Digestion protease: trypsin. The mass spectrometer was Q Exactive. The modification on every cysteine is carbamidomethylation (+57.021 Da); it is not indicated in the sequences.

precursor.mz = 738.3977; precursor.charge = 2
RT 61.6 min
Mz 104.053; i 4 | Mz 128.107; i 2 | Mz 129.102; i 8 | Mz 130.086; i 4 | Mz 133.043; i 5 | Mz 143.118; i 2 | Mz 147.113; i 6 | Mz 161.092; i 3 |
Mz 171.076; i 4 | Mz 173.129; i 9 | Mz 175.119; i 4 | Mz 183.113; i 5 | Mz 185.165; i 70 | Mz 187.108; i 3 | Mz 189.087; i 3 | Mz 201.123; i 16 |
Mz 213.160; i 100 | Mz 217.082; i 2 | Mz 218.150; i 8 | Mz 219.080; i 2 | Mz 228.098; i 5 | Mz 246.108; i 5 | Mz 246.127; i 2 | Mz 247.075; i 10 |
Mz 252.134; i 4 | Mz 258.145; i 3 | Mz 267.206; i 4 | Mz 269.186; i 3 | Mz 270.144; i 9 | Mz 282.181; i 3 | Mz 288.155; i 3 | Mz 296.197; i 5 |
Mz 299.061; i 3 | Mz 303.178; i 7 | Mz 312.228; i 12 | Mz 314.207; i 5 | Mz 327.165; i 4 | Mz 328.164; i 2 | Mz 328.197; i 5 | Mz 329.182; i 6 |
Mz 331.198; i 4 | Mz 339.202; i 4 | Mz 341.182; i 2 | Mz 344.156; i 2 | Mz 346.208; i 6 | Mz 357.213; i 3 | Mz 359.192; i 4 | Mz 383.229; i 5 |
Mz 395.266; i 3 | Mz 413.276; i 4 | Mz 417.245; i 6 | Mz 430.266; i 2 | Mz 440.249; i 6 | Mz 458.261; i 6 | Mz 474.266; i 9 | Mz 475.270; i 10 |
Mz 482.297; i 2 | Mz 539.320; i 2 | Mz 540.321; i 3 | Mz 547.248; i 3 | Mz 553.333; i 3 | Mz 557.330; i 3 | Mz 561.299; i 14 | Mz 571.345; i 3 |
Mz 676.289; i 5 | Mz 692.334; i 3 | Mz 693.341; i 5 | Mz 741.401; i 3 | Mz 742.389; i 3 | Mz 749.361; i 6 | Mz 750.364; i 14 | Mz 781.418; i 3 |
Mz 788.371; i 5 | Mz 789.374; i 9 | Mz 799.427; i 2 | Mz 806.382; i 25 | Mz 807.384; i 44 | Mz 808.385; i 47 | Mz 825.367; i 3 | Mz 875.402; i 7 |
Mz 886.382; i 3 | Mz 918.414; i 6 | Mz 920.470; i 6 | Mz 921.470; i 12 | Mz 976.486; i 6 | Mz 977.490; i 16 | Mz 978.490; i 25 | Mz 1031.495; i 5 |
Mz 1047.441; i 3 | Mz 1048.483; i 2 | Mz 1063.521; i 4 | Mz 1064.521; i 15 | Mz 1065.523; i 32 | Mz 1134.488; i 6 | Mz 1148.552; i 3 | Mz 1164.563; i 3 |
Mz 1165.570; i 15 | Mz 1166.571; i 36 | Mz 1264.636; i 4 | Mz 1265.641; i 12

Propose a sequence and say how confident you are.
  VLVTSGLGGMSGAQAK, 99%

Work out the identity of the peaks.
104.05: M immonium
129.10: y1-H2O
130.09: y1-NH3
147.11: y1
185.17: a2
201.12: y2-NH3
213.16: b2
218.15: y2
228.10: int TSG-H2O
246.11: int TSG
258.15: int SGL
270.14: int VTS-H2O
288.16: int VTS
296.20: int LVT-H2O
312.23: b3
314.21: int LVT
328.16: int GAQA
328.20: y3-H2O
329.18: y3-NH3
344.16: int SGAQ
346.21: y3
359.19: int TSGL
395.27: b4-H2O
413.28: b4
417.25: y4
474.27: y5
482.30: b5-H2O
539.32: b6-H2O
557.33: b6
561.30: y6
692.33: y7
749.36: y8
788.37: y9-H2O
806.38: y9
976.49: y11
1063.52: y12
1164.56: y13

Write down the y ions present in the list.
y1, y2, y3, y4, y5, y6, y7, y8, y9, y11, y12 and y13.

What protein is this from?
Urocanate hydratase (A0A8C4FDF0), residues 375 to 390 (shared; other genes: 8).

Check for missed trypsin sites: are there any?
It has none.

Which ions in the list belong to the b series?
b2, b3, b4 and b6.